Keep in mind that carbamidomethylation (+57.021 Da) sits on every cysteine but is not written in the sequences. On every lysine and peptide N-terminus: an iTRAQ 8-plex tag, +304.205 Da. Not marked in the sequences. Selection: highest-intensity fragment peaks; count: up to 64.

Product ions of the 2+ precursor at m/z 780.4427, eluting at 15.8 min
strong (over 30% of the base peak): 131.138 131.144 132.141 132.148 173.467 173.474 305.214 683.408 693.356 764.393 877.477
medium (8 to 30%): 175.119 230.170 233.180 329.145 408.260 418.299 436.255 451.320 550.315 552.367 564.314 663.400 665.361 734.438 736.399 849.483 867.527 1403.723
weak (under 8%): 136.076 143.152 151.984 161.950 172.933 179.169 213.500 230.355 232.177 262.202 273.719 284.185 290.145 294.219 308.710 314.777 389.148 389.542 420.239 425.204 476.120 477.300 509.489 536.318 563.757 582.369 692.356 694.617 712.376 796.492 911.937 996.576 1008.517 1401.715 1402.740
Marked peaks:
764.393	b4
693.356	b3
877.477	b5
683.408	y3
305.214	cleaved tag
436.255	b1
408.260	a1
552.367	y2
451.320	y1
564.314	b2
329.145	int. QEA
849.483	a5
665.361	a3
736.399	a4
867.527	y5
1008.517	b6
796.492	y4
536.318	a2
996.576	y6
Ranking:
  MQEAIMTK (0.99)
Formula: C53[13C]14H118N16[15N]2O19S2; Monoisotopic mass: 1558.8672 Da; Mass error: +2.3 ppm; Bond coverage: 7 of 7; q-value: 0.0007; Protein: Hsp90 co-chaperone Cdc37 (CDC37, P06101); Residues: 415-422; Measured neutral mass: 1558.871 Da; Residues whose order the peaks leave open: none

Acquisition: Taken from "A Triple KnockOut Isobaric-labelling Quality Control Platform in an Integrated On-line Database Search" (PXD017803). The sample is from Saccharomyces cerevisiae. Protease used: trypsin. Precursors were fragmented using HCD.